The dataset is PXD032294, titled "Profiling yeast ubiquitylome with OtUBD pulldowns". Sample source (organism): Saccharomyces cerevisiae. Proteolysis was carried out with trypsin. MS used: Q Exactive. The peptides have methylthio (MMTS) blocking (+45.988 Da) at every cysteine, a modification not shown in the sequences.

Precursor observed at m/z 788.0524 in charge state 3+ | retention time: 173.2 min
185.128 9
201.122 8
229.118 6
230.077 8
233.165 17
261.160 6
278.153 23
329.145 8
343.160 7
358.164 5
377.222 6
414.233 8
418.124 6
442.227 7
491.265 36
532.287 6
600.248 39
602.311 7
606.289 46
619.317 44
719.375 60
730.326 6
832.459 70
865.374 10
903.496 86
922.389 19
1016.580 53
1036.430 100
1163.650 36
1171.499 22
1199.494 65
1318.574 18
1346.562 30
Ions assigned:
278.153	y2
377.222	y3
491.265	y4
606.289	y5
719.375	y6
832.459	y7
903.496	y8
1016.580	y9
1163.650	y10
532.287	b4
619.317	b5
865.374	b7
922.389	b8
1036.430	b9
1199.494	b10
600.248	b10^2
1346.562	b11
730.326	b12^2
1171.499	a10
1318.574	a11
185.128	LA internal
201.122	VE-28 internal
229.118	VE internal
230.077	DN internal
233.165	FL-28 internal
261.160	FL internal
329.145	DNV internal
343.160	LDN internal
418.124	PCGN internal
442.227	LDNV internal
Proposed peptide: RVEFSPCGNYFLAILDNVMK - near certain, 99%
PTMs: only the fixed ones | Elemental formula: C106H164N26O29S3 | Calculated mass: 2361.1320 Da | Error: +1.4 ppm | Matched intensity: 98% | Cleavages seen: 14 of 19 | Stretches of unproven order: R1-F4, P6-C7, M19-K20